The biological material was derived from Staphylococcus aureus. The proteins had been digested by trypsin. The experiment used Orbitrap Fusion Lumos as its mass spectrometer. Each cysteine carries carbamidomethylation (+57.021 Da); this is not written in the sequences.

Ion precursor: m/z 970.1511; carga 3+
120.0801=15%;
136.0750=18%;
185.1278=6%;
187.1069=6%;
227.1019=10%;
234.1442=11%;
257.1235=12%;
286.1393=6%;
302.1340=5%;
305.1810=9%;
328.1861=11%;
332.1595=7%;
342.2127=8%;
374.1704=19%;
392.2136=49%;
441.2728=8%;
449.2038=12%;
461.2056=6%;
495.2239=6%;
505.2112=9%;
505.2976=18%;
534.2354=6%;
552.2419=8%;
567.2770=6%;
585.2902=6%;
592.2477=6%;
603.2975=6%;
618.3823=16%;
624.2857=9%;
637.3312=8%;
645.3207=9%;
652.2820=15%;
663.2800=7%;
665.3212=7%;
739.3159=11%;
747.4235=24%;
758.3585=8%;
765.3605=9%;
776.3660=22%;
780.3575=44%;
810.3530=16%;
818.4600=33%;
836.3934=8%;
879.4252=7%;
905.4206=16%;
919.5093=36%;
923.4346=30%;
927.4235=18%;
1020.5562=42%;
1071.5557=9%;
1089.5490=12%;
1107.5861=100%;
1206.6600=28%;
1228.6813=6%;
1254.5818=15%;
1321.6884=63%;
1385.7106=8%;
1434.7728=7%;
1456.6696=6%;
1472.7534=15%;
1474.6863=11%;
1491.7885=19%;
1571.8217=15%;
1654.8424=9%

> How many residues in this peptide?
Peptide length = 27 residues.

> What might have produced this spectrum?
1) IASPEFMFPSFYGIDVSTTAELISASK - secure

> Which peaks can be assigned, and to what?
- 234.1442: y2 +SK
- 305.1810: y3 +A
- 392.2136: y4 +S
- 505.2976: y5 +I
- 618.3823: y6 +L
- 747.4235: y7 +E
- 818.4600: y8 +A
- 919.5093: y9 +T
- 1020.5562: y10 +T
- 1107.5861: y11 +S
- 1206.6600: y12 +V
- 1321.6884: y13 +D
- 1434.7728: y14 +I
- 1491.7885: y15 +G
- 1654.8424: y16 +Y
- 185.1278: b2 +IA
- 645.3207: b6
- 776.3660: b7 +M
- 923.4346: b8 +F
- 1254.5818: b11 +PSF
- 1474.6863: b13 +YG
- 758.3585: b7-H2O
- 905.4206: b8-H2O
- 1456.6696: b13-H2O
- 187.1069: int. VS
- 227.1019: int. PE
- 286.1393: int. GID
- 302.1340: int. DVS
- 328.1861: int. IDV
- 332.1595: int. FPS
- 374.1704: int. PEF
- 449.2038: int. YGID
- 461.2056: int. SPEF
- 495.2239: int. PSFY
- 505.2112: int. PEFM
- 552.2419: int. PSFYG
- 652.2820: int. PEFMF
- 120.0801: Imm-F
- 136.0750: Imm-Y
Looks chimeric with: AANIVDETYEYILTVVK (2+), giving b3 257.1235, y10 1228.6813, y12 1472.7534, y13 1571.8217